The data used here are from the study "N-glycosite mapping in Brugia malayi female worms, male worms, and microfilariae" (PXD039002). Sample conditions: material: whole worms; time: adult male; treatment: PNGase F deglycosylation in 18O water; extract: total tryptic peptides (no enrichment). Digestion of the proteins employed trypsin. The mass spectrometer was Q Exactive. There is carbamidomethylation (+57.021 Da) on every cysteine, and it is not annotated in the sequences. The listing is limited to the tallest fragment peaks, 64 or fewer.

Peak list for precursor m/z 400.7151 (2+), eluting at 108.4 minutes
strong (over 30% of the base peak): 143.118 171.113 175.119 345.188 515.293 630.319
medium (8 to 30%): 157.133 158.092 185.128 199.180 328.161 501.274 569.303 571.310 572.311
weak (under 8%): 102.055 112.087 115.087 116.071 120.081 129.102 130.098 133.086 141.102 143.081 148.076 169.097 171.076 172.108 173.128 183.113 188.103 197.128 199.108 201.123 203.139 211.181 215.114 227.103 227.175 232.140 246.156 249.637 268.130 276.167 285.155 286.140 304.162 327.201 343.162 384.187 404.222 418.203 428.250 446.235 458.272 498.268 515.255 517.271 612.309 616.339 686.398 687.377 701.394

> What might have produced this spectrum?
1) GLDGLP[Oxidation]GR | highly likely, 90%

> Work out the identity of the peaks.
- 175.119: y1
- 232.140: y2
- 345.188: y3
- 458.272: y4
- 515.293: y5
- 630.319: y6
- 171.113: b2
- 286.140: b3
- 343.162: b4
- 158.092: y1-NH3
- 215.114: y2-NH3
- 328.161: y3-NH3
- 498.268: y5-NH3
- 249.637: y5-NH3 2+
- 612.309: y6-H2O
- 268.130: b3-H2O
- 143.118: a2
- 143.081: internal P[Oxidation]G-CO
- 171.076: internal P[Oxidation]G
- 112.087: R-NH3 immonium